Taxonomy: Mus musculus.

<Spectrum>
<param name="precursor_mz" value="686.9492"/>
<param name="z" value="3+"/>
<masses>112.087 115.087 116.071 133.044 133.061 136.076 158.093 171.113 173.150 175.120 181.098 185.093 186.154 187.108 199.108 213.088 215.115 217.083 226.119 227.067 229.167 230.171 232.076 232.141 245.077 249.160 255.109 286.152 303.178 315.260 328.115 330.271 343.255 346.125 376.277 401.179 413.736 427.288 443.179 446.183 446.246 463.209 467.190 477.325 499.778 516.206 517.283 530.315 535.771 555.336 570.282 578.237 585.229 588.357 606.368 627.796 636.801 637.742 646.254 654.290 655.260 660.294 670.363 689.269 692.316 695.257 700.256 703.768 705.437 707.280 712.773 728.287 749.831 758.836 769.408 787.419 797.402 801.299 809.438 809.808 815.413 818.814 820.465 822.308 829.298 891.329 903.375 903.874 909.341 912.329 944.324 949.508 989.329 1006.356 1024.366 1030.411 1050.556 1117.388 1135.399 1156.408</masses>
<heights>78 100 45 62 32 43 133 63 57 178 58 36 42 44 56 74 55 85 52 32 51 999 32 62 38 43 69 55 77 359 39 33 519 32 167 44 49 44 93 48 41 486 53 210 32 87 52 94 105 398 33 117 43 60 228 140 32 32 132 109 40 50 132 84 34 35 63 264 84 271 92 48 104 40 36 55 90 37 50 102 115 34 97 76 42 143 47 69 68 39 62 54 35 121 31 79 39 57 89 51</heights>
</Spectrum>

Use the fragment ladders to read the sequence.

Given a precursor m/z of 686.9492 and a charge of 3+, the neutral mass equals 2057.826 Da.

For the y series, read from the C-terminus and start from water plus a proton (19.018):
y1 175.120: +156.102 = R
y2 232.141: +57.021 = G
y3 303.178: +71.037 = A
y4 463.209: +160.031 = C(+57.02)
y5 578.237: +115.028 = D
y6 707.280: +129.043 = E
y7 822.308: +115.028 = D
Intact peptide (MH+) less the final y ion: 1236.53 = unidentified residues

b-ion series, N-terminus onward, starting at 1.007 (a proton):
b1 343.255: +342.248 = L/I with the terminal +229.16
b3 555.336: +212.081 = possibly D + P
b4 670.363: +115.027 = D

Given the precursor mass, the b ion at 670.363 and the y ion at 822.308 break bonds that are 567.17 apart: unidentified residues

Result: (+229.16)-L{212.081}D{567.17}DEDC(+57.02)AGR, incomplete where a mass is shown. Mass does not tell L from I, so L stands for either.

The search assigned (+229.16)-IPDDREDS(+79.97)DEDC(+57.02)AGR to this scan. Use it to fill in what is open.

- PD: calculated 212.080, observed 212.081
- REDS(+79.97): calculated 567.169, observed 567.17
Calculated mass 2057.820 Da; observed 2057.826 Da.

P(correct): 99%
Peak assignments:
mz,ion
112.09,Imm-R-NH3
133.04,Imm-C(cam)
158.09,y1-NH3
175.12,y1
185.09,internal-PD-CO
213.09,internal-PD
215.12,y2-NH3
217.08,internal-ED-CO
227.07,internal-ED-H2O
230.17,tag ion
232.08,internal-C(+57.02)A
232.14,y2
245.08,internal-ED
286.15,y3-NH3
303.18,y3
315.26,a1
328.12,internal-PDD
343.26,b1
401.18,internal-DRE
413.74,b5(2+)
446.18,y4-NH3
463.21,y4
516.21,internal-DDRE
535.77,b7(2+)
555.34,b3
570.28,b8-H3PO4(2+)
578.24,y5
627.80,b9-H3PO4(2+)
646.25,y11-H3PO4(2+)
654.29,precursor-H3PO4(3+)
670.36,b4
689.27,y6-H2O
692.32,b10-H3PO4(2+)
703.77,y12-H3PO4(2+)
707.28,y6
728.29,internal-PDDRED
749.83,b11-H3PO4(2+)
809.44,b5-NH3
809.81,y14-H3PO4(2+)
822.31,y7
891.33,y8-H3PO4
1006.36,y9-H3PO4
1135.40,y10-H3PO4